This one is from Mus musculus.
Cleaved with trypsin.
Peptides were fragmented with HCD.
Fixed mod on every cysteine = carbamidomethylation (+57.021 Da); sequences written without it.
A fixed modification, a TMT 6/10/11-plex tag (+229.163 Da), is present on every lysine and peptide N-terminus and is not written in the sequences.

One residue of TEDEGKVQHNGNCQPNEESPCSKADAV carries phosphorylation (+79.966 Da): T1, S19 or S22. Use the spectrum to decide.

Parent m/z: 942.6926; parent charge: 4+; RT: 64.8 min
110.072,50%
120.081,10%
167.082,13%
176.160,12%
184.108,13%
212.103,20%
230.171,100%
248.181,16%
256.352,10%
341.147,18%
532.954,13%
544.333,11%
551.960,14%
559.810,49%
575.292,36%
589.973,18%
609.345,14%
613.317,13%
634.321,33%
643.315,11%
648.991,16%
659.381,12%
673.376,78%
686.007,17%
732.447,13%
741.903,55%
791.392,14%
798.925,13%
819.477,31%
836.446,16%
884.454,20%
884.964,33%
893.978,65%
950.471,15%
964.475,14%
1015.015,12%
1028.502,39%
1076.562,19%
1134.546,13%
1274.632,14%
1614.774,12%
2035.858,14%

Modification at S19 explains y6 at 819.477 and y8 at 1076.562; modification at S22 does not. Supporting ion data: b6++ at 559.810, b8++ at 673.376 and b9++ at 741.903. Fit: S19, not T1. The modification is placed on S19, which gives TEDEGKVQHNGNCQPNEES(ph)PCSKADAV.

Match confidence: almost certain, 99%
Fragment annotation: 110.07: imm. H | 184.11: PN-CO internal | 212.10: PN internal | 230.17: intact tag | 341.15: PNE internal | 532.95: b10+++ | 544.33: EGK internal | 551.96: b11+++ | 559.81: b6++ | 575.29: b3 | 589.97: b12+++ | 609.35: b7++ | 643.32: b13+++ | 673.38: b8++ | 686.01: b14+++ | 732.45: y5 | 741.90: b9++ | 798.93: b10++ | 819.48: y6 | 884.45: b12++ | 964.48: b13++ | 1028.50: b14++ | 1076.56: y8 | 1274.63: y10-H3PO4 | 1614.77: y13-H3PO4